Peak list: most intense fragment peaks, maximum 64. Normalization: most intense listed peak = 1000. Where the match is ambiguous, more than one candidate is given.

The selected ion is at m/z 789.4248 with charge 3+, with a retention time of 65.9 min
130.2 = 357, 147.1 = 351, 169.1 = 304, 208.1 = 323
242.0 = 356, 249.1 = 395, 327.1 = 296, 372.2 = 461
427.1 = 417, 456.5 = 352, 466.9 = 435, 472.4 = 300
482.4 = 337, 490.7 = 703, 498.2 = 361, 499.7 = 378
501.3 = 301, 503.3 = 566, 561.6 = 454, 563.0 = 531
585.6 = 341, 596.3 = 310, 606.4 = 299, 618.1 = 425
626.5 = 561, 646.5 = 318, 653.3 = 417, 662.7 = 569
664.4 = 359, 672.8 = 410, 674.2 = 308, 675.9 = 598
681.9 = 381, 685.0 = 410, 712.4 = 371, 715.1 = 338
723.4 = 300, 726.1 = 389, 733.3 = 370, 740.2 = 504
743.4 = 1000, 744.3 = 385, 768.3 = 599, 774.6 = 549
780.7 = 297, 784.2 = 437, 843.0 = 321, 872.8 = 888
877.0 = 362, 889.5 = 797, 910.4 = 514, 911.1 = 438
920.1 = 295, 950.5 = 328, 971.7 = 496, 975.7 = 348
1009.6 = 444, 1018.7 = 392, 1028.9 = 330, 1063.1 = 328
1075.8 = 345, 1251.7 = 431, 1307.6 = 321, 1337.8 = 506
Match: TAADLGRQPVDISAVEPASEIVK (0.99)
Mods: none | Theoretical neutral mass: 2365.2489 Da | Precursor error: +1.5 ppm | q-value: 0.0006 | From protein: Glutamate synthase [NADPH] large chain (BK022_15095, A0A1S1P404)
Peak annotations: {"743.4": "y7", "662.7": "b13^2", "563.0": "b11^2", "910.4": "b9", "971.7": "y9", "1009.6": "b10", "744.3": "y7 iso1", "147.1": "y1", "646.5": "y6", "472.4": "b5"}

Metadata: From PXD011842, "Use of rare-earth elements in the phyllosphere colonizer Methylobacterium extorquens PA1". Sample source (organism): Methylorubrum extorquens PA1. Sample conditions: strain: PA1; material: bacterial cells. Protease: trypsin. Recorded with HCD fragmentation (instrument: Orbitrap Fusion). Fragments were measured at unit resolution, so match them within 0.5 m/z.